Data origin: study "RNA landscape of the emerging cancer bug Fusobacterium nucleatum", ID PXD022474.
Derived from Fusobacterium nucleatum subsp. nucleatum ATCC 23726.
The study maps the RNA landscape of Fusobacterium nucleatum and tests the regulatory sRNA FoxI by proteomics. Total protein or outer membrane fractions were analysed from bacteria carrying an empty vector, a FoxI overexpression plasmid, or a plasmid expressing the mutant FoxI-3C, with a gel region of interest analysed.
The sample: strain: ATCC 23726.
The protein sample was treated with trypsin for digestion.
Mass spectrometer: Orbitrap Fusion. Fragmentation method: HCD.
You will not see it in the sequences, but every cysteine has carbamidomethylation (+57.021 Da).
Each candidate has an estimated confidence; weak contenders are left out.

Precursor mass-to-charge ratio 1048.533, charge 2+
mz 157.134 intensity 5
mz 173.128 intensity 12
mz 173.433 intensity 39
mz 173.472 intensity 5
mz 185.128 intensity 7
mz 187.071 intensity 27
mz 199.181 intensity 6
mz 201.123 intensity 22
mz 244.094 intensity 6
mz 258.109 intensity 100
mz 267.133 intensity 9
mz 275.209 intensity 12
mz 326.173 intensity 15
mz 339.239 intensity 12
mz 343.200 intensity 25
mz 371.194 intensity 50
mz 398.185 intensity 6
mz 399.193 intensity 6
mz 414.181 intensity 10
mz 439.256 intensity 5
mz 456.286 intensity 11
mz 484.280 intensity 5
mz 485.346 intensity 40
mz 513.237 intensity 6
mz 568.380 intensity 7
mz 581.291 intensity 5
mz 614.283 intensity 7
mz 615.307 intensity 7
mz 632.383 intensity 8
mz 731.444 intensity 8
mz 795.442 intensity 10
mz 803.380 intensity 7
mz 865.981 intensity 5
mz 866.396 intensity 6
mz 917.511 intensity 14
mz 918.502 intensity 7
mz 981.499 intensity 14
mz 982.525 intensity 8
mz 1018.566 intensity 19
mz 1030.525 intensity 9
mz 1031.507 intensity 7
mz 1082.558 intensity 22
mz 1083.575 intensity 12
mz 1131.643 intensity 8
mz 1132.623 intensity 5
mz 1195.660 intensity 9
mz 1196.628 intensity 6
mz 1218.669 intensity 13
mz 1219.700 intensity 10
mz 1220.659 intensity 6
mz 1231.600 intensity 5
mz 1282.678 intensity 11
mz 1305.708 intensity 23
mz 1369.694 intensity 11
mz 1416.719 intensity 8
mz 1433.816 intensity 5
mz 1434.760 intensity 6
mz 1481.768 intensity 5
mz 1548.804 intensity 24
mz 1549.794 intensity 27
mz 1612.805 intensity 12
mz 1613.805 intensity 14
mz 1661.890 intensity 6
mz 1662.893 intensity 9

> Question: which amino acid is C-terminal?
Lysine, symbol K.

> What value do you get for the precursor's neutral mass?
The calculation (m/z − 1.00728) × 2 returns 2095.051 Da.

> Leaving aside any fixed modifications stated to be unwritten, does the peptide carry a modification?
Yes; oxidation on M15.

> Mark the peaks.
y2 +KK (275.209); y4 +PI (485.346); y5 +M(ox) (632.383); y6 +Y (795.442); y8 +GE (981.499); y9 +T (1082.558); y10 +I (1195.660); y11 +S (1282.678); y12 +S (1369.694); y14 +DQ (1612.805); b2 +GE (187.071); b3 +A (258.109); b4 +L (371.194); b5 +I (484.280); y5-CH4SO (568.380); y6-CH4SO (731.444); y8-CH4SO (917.511); y9-CH4SO (1018.566); y10-CH4SO (1131.643); y12-CH4SO (1305.708); y14-CH4SO (1548.804); y15-CH4SO (1661.890); b6-H2O (581.291); a4 (343.200); a5 (456.286); int. PIK (339.239); y14-CH4SO M+1 (1549.794); y14 M+1 (1613.805); y15-CH4SO M+1 (1662.893)

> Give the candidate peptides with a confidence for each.
GEALIDQSSITGEYM(ox)PIKK
Probability correct: 0.99
Runners-up: none close